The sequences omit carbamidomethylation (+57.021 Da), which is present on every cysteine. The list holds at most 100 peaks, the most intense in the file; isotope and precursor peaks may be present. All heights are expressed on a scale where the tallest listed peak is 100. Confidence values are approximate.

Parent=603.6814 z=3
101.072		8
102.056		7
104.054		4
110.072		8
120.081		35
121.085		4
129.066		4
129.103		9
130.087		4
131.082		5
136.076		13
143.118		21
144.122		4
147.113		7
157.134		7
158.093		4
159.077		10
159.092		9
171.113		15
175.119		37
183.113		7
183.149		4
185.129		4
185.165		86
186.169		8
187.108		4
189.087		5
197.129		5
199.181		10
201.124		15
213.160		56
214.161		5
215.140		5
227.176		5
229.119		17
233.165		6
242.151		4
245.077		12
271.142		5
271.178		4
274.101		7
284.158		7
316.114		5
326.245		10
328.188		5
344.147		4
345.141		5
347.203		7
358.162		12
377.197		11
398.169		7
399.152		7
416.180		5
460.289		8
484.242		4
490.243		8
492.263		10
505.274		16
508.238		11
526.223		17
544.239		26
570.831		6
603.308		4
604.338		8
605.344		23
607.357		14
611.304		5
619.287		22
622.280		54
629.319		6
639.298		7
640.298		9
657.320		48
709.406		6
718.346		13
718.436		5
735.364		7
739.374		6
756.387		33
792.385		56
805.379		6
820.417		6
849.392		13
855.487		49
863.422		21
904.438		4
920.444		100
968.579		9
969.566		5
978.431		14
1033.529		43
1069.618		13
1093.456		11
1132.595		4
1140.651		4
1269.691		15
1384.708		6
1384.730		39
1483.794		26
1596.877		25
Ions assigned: y1 (175.119); y4 (492.263); y5 (605.344); y6 (718.436); y7 (855.487); y8 (968.579); y9 (1069.618); y10 (1140.651); y10^2 (570.831); y11 (1269.691); y12 (1384.730); y13 (1483.794); y14 (1596.877); b2 (213.160); b3 (326.245); y1-17 (158.093); a2 (185.165); int(DEA) (316.114); int(LVD) (328.188); int(VDE) (344.147); Imm-E (102.056); Imm-M (104.054); Imm-H (110.072); a2 iso1 (186.169); b2 iso1 (214.161)
Putative IDs:
* VLLVDEATLHIISMVR [99%]
Elemental formula: C81H141N21O23S | Precursor error: -0.3 ppm | Share of listed intensity explained: 33% | Bonds covered: 12 of 15 | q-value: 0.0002 | Species: Trypanosoma brucei | Order not fixed by the main ion series: V1-L2, S13-V15

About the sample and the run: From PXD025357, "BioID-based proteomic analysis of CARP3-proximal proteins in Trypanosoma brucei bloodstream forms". The sample originates from Trypanosoma brucei. Recorded for this sample: material: cells; time: bloodstream form. For digestion, trypsin was used. Source instrument: Q Exactive. Fragments with a clear isotope pattern were recalculated as singly charged ions.